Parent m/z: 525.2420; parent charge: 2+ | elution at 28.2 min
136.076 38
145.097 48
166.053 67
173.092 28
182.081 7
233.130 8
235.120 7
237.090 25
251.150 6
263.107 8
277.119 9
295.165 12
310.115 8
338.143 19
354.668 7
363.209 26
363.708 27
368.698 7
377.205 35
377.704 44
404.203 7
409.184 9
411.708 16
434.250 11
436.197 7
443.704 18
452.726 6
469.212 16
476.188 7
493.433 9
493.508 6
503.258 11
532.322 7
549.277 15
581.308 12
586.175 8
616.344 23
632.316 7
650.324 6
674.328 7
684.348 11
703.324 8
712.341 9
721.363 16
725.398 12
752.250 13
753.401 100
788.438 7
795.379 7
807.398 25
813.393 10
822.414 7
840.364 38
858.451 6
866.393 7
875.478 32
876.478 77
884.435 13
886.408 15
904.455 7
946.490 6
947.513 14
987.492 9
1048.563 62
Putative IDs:
- YPGSHGITAM[Oxidation] | 90%
Error: +4.4 ppm | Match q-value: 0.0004 | Species: Homo sapiens | Measured neutral mass: 1048.469 Da
What each peak is:
136.076 38 imm(Y)
145.097 48 n/a
166.053 67 y1+
173.092 28 n/a
182.081 7 n/a
233.130 8 a2+
235.120 7 n/a
237.090 25 y2+
251.150 6 n/a
263.107 8 n/a
277.119 9 n/a
295.165 12 n/a
310.115 8 n/a
338.143 19 y3+
354.668 7 n/a
363.209 26 n/a
363.708 27 n/a
368.698 7 n/a
377.205 35 n/a
377.704 44 n/a
404.203 7 n/a
409.184 9 n/a
411.708 16 y9-CH4SO++
434.250 11 n/a
436.197 7 n/a
443.704 18 y9++
452.726 6 n/a
469.212 16 n/a
476.188 7 n/a
493.433 9 n/a
493.508 6 n/a
503.258 11 n/a
532.322 7 n/a
549.277 15 n/a
581.308 12 y6-CH4SO+
586.175 8 n/a
616.344 23 n/a
632.316 7 n/a
650.324 6 n/a
674.328 7 n/a
684.348 11 a7+
703.324 8 n/a
712.341 9 b7+
721.363 16 n/a
725.398 12 n/a
752.250 13 n/a
753.401 100 n/a
788.438 7 n/a
795.379 7 b8-H2O+
807.398 25 n/a
813.393 10 b8+
822.414 7 y9-CH4SO+
840.364 38 n/a
858.451 6 n/a
866.393 7 n/a
875.478 32 n/a
876.478 77 n/a
884.435 13 b9+
886.408 15 y9+
904.455 7 n/a
946.490 6 n/a
947.513 14 n/a
987.492 9 n/a
1048.563 62 n/a
Likely interfering peptide: TASSRIHIY, charge 2, m/z 524.29; its peaks: 173.092 b2+, 182.081 y1+, 295.165 y2+, 503.258 b5+, 616.344 b6+, 753.401 b7+, 788.438 y6+, 875.478 y7+

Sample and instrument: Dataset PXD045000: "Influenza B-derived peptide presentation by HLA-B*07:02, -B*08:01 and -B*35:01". Taxon: Homo sapiens. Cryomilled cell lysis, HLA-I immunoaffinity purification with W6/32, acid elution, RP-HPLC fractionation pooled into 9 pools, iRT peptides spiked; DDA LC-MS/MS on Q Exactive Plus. Sample details: strain: C1R.B*35:01; material: B-lymphoblastoid cells; genotype: transfected with HLA-B*35:01; treatment: uninfected; extract: HLA class I peptides immunopurified with W6/32 antibody; fraction: pool 4. The peptides went into the measurement without being digested by a protease.